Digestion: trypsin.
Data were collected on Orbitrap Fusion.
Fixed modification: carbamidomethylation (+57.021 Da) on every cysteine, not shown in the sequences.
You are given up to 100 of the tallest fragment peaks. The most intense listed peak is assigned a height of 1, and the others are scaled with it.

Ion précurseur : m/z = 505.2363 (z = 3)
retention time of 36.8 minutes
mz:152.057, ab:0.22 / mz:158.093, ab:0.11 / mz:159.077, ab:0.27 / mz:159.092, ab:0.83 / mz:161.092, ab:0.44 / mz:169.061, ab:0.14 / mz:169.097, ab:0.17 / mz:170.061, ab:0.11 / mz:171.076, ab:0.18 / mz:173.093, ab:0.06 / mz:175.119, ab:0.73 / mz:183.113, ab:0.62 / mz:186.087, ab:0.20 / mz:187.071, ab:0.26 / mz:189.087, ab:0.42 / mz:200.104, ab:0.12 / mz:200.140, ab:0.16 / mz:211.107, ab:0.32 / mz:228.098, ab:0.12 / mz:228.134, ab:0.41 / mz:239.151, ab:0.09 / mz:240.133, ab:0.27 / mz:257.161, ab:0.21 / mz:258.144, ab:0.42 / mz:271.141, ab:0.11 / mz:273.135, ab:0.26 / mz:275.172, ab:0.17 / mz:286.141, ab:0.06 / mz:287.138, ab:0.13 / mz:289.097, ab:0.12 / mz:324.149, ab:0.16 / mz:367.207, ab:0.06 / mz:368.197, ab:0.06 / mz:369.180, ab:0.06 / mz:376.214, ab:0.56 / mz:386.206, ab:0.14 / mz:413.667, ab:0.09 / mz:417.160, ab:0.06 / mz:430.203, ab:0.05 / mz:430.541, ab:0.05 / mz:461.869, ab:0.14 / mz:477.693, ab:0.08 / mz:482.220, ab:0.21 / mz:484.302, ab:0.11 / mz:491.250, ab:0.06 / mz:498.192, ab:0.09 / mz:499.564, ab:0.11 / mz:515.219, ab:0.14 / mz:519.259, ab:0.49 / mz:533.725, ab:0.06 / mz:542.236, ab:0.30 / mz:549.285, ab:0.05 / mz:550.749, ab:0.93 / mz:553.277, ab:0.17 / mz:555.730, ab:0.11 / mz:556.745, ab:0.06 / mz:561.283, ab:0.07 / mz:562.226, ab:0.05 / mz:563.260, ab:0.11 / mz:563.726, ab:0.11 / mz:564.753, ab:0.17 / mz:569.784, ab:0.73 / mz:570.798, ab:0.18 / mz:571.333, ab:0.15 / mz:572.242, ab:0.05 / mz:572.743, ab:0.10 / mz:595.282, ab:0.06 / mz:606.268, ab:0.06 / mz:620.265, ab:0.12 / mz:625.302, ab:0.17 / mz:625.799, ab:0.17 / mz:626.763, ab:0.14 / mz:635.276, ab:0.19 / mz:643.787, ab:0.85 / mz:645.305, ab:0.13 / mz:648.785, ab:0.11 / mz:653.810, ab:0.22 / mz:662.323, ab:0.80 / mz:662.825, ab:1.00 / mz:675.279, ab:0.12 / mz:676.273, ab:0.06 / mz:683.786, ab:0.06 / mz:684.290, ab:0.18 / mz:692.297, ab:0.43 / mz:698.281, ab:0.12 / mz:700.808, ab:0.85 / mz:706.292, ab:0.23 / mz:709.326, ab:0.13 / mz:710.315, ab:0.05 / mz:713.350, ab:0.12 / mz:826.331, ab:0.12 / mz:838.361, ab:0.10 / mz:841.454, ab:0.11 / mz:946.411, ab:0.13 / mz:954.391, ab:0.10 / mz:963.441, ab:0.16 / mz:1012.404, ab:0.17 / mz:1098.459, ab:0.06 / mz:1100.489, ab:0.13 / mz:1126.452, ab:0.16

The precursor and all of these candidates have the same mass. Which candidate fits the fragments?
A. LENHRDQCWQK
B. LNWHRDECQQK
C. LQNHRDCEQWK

Answer: B, LNWHRDECQQK. b and y ions matched in the spectrum: 4 for A, 12 for B and 2 for C.

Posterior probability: 99%
Assignments: 159.092 -> imm W | 200.140 -> a2 | 211.107 -> b2-17 | 228.134 -> b2 | 257.161 -> y2-18 | 258.144 -> y2-17 | 275.172 -> y2 | 386.206 -> y3-17 | 482.220 -> y7^2 | 499.564 -> precursor-17^3 | 542.236 -> y8-17^2 | 550.749 -> y8^2 | 563.260 -> y4 | 620.265 -> b9^2 | 635.276 -> y9-17^2 | 643.787 -> y9^2 | 675.279 -> y5-17 | 684.290 -> b10^2 | 692.297 -> y5 | 700.808 -> y10^2 | 946.411 -> y7-17 | 963.441 -> y7 | 1100.489 -> y8